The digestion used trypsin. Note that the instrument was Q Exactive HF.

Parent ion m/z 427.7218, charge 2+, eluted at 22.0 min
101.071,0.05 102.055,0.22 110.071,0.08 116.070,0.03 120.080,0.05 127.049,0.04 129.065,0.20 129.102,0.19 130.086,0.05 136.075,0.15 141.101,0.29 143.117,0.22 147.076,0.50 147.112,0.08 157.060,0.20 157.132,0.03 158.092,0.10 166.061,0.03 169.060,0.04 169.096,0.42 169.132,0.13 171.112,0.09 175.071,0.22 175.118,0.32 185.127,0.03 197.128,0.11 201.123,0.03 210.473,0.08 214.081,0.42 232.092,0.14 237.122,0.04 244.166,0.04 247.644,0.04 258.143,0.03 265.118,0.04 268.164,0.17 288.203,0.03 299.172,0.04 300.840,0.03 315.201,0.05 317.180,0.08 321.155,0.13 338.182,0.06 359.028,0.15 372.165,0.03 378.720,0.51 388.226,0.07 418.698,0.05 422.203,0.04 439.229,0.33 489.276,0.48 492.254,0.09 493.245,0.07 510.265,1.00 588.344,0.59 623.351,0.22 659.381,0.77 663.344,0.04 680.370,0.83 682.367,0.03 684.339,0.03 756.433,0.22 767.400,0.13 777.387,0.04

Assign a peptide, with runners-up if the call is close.
SSGLATYR - near certain, 99%

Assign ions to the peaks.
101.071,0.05[unknown] 102.055,0.22[unknown] 110.071,0.08[unknown] 116.070,0.03[unknown] 120.080,0.05[unknown] 127.049,0.04[unknown] 129.065,0.20[unknown] 129.102,0.19[unknown] 130.086,0.05[unknown] 136.075,0.15[imm Y] 141.101,0.29[unknown] 143.117,0.22[internal-GL-CO] 147.076,0.50[a2] 147.112,0.08[unknown] 157.060,0.20[b2-H2O] 157.132,0.03[internal-LA-CO] 158.092,0.10[y1-NH3] 166.061,0.03[unknown] 169.060,0.04[unknown] 169.096,0.42[unknown] 169.132,0.13[unknown] 171.112,0.09[internal-GL] 175.071,0.22[b2] 175.118,0.32[y1] 185.127,0.03[internal-LA] 197.128,0.11[unknown] 201.123,0.03[unknown] 210.473,0.08[unknown] 214.081,0.42[b3-H2O] 232.092,0.14[b3] 237.122,0.04[internal-TY-CO] 244.166,0.04[unknown] 247.644,0.04[unknown] 258.143,0.03[internal-SGL] 265.118,0.04[internal-TY] 268.164,0.17[unknown] 288.203,0.03[unknown] 299.172,0.04[unknown] 300.840,0.03[unknown] 315.201,0.05[unknown] 317.180,0.08[unknown] 321.155,0.13[y2-NH3] 338.182,0.06[y2] 359.028,0.15[unknown] 372.165,0.03[unknown] 378.720,0.51[unknown] 388.226,0.07[unknown] 418.698,0.05[unknown] 422.203,0.04[y3-NH3] 439.229,0.33[y3] 489.276,0.48[unknown] 492.254,0.09[y4-H2O] 493.245,0.07[unknown] 510.265,1.00[y4] 588.344,0.59[unknown] 623.351,0.22[y5] 659.381,0.77[unknown] 663.344,0.04[y6-NH3] 680.370,0.83[y6] 682.367,0.03[unknown] 684.339,0.03[unknown] 756.433,0.22[unknown] 767.400,0.13[y7] 777.387,0.04[unknown]
Likely co-fragmented peptide: VPAVTVNR, charge 2, m/z 428.26; its peaks: 197.128 b2 | 268.164 b3 | 388.226 y3 | 489.276 y4 | 588.344 y5 | 659.381 y6 | 756.433 y7